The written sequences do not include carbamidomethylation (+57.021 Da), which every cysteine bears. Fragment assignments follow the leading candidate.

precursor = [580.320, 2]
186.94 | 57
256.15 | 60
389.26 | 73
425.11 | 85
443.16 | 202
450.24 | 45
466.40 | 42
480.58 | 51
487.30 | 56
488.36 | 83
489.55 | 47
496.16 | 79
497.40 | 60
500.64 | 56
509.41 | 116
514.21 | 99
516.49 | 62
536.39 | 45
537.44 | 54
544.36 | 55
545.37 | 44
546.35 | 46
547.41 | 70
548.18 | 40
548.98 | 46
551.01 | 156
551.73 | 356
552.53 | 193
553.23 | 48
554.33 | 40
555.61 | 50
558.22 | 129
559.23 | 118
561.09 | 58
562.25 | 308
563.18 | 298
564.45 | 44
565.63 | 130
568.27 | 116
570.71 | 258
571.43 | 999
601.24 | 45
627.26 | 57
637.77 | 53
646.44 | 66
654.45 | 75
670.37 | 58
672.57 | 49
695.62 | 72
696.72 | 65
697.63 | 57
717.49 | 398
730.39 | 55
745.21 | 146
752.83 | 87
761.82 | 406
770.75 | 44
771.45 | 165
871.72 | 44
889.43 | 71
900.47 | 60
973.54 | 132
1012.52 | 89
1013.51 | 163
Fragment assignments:
- y3 +EIK, 389.26
- y4 +V, 488.36
- y6 +SA, 646.44
- y7 +A, 717.49
- y9 +TA, 889.43
- y10²⁺ +Q, 509.41
- b5, 443.16
- b6 +A, 514.21
- b7 +S, 601.24
- b9 +AV, 771.45
- b10 +E, 900.47
- b11 +I, 1013.51
- b5-H2O, 425.11
- b6-H2O, 496.16
- b8-H2O, 654.45
- parent-H2O²⁺, 571.43
Potential peptides:
1. AAQTAASAVEIK (50%)
2. AAQTAASAVELK (50%)
These differ only by I and L, which have the same mass.

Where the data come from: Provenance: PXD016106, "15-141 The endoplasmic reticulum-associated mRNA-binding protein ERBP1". Species sampled: Trypanosoma brucei. Recorded for this sample: material: bloodstream-form cells, affinity-purified protein complexes; extract: tandem affinity purification eluate. Proteolysis was carried out with trypsin. Fragmentation was carried out by CID, with LTQ Orbitrap as the instrument. Fragment m/z values are accurate only to about 0.5.